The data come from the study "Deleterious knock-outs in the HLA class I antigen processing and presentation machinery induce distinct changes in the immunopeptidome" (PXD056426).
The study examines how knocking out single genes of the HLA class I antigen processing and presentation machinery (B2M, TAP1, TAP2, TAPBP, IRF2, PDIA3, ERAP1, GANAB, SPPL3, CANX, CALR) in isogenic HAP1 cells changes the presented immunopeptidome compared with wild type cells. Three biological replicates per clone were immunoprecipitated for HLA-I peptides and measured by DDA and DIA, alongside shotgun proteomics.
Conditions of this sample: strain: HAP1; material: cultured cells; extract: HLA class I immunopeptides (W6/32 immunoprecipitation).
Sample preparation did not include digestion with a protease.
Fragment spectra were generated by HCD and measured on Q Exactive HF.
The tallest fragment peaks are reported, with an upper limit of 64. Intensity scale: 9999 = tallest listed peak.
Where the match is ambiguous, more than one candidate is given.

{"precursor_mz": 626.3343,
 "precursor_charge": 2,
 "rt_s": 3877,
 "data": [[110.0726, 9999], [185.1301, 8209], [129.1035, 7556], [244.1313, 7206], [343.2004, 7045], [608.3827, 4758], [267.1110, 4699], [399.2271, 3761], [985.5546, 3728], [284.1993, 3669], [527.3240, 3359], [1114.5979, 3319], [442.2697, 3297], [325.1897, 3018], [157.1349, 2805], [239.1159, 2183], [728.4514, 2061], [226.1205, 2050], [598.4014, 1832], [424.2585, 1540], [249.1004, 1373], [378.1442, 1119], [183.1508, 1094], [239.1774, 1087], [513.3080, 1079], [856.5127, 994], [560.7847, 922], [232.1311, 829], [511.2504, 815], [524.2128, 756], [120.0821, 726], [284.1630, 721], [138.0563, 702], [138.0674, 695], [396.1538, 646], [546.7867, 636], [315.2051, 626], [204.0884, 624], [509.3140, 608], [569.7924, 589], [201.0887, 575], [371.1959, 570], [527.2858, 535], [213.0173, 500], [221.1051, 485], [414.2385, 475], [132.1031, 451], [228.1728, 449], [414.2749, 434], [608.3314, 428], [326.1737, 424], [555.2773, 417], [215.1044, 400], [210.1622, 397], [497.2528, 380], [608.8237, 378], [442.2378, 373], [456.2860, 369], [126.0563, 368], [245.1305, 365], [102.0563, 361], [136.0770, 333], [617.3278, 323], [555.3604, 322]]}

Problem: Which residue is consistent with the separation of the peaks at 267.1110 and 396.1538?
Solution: With a residue mass of 129.0426, glutamate (E) matches the gap of 129.0428.

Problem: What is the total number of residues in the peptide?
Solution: It contains 10 residues.

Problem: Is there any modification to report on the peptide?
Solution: Modifications to report: none.

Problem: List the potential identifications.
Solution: HEEQPRPFVL
ID confidence: 99%

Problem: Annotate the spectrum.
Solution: imm. H = 110.0726, b2 = 267.1110, y8 = 985.5546, y9 = 1114.5979, a2 = 239.1159, y6 = 728.4514, b2-H2O = 249.1004, b3-H2O = 378.1442, y7 = 856.5127, b9++ = 560.7847, b8++ = 511.2504, b4 = 524.2128, imm. F = 120.0821, b3 = 396.1538, y1 = 132.1031, imm. E = 102.0563, precursor-H2O++ = 617.3278

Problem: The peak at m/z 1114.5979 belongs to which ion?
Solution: The peak at m/z 1114.5979 is y9: the last 9 residues (EEQPRPFVL), charge 1+.

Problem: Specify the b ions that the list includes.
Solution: b2, b3, b4, b8 and b9.

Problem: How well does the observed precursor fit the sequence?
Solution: Theory gives m/z 626.3277; the error is then +10.6 ppm.

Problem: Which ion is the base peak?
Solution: mz=110.0726; ion=imm. H; description=the immonium ion of histidine